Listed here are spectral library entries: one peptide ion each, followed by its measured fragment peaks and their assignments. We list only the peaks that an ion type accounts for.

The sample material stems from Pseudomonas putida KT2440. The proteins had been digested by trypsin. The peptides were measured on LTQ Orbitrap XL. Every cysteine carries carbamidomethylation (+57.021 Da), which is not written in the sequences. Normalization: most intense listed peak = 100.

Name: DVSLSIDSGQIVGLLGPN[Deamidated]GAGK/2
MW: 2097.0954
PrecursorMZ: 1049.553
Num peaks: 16
215.103 13 b2
284.123 38 b3-H2O
302.135 12 b3
332.193 18 y4
397.207 12 b4-H2O
484.235 11 b5-H2O
544.271 41 y6
601.291 100 y7
714.378 43 y8
884.482 79 y10
983.548 49 y11
1096.649 12 y12
1281.724 13 y14
1368.743 13 y15
1483.764 55 y16
1683.883 21 y18
Match confidence: near certain